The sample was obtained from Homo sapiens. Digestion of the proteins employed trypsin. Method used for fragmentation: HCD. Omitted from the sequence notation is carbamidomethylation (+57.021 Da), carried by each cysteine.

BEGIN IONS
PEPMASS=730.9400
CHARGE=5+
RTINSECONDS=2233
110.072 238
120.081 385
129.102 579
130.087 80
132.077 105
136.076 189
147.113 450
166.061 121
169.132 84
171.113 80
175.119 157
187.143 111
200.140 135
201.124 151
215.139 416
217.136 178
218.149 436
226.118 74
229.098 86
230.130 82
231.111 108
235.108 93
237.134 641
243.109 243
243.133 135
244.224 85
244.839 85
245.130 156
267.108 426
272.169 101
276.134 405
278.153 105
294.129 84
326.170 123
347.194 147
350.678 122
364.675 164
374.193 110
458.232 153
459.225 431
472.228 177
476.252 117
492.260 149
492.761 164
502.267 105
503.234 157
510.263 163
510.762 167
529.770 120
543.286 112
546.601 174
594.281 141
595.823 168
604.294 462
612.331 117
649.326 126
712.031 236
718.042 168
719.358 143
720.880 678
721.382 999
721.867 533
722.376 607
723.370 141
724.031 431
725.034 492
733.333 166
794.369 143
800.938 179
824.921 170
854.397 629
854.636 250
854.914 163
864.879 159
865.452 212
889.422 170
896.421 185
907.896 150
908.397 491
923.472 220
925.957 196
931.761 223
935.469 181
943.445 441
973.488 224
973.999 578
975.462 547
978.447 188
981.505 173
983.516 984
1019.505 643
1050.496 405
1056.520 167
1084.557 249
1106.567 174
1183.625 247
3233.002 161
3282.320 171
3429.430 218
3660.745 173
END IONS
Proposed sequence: VHHEPQLSDKVHNDAQSFDYDHDAFLGAEEAK selected as M+1
Confidence in the match: probable
Formula: C159H229N45O55; Intensity explained: 28%; Bond coverage: 15 of 31; Taxon: Homo sapiens
Annotation: 110.072 (imm H); 120.081 (imm F); 129.102 (y1-H2O); 130.087 (y1-NH3); 136.076 (imm Y); 147.113 (y1); 200.140 (y2-H2O); 201.124 (y2-NH3); 218.149 (y2); 237.134 (b2); 347.194 (y3); 350.678 (y7-NH3++); 364.675 (b6++); 374.193 (b3); 458.232 (y4-H2O); 503.234 (b4); 594.281 (y11++); 604.294 (y6); 733.333 (y13++); 854.397 (b15++); 907.896 (y16++); 908.397 (y16++ 13C); 935.469 (y9); 978.447 (b25+++); 1050.496 (y10)